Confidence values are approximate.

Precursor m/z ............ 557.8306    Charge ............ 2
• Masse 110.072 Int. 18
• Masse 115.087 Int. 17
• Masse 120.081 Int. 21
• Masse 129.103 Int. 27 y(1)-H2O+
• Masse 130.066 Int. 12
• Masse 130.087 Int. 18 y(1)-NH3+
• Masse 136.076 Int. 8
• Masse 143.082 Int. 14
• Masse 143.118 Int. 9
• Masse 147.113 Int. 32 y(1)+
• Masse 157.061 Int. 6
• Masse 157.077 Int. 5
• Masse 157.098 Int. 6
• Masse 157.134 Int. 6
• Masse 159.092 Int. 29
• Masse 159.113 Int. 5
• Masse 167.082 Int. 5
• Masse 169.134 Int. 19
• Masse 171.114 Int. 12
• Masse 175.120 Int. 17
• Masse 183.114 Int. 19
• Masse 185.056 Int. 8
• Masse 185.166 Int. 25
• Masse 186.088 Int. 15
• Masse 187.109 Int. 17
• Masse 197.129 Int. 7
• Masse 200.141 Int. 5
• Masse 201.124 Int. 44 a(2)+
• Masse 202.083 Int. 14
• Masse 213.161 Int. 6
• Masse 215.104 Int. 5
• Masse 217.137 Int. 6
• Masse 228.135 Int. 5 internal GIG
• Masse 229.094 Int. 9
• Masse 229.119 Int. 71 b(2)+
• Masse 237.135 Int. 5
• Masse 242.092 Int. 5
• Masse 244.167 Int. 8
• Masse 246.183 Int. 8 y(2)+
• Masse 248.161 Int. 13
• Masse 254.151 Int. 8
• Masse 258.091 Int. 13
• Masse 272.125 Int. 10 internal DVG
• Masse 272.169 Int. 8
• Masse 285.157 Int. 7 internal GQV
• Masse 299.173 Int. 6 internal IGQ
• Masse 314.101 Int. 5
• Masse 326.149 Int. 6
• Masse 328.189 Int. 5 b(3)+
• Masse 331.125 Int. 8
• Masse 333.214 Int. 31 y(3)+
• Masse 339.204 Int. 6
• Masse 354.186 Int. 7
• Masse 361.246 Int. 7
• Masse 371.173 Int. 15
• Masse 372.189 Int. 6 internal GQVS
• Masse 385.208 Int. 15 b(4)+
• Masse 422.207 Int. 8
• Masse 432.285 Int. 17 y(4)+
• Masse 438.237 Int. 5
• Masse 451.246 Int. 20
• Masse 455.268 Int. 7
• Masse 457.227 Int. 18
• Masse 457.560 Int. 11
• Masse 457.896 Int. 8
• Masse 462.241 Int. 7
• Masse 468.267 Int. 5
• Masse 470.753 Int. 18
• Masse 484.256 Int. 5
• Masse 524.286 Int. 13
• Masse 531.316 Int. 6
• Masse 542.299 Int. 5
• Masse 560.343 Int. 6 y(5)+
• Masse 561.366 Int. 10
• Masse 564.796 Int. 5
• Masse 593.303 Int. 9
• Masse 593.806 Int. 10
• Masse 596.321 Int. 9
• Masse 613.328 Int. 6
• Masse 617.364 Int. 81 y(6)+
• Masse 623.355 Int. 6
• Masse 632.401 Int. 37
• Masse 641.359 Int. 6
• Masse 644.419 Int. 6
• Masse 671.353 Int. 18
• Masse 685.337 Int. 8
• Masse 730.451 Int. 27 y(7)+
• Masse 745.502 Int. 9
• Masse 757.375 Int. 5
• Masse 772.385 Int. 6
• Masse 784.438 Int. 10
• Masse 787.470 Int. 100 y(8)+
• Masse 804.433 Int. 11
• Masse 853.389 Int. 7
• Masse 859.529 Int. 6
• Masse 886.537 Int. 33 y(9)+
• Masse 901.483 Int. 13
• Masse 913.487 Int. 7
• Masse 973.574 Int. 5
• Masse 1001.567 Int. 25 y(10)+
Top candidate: LDVGIGQVSVK (0.99)
PTMs: none
Theoretical neutral mass: 1113.6394 Da
Precursor mass error: +6.5 ppm
Bonds covered: 10 of 10
Protein's organism: Homo sapiens
Observed mass: 1113.647 Da
Residues the ladder does not order: none

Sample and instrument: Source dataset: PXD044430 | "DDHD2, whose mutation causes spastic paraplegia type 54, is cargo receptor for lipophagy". organism=Homo sapiens. Sample details: strain: 293T; material: cell lysate; genotype: FLAG-DDHD2 overexpression; treatment: oleic acid; extract: anti-FLAG immunoprecipitation. The digestion used trypsin. Run on Orbitrap Fusion Lumos, fragmented with HCD.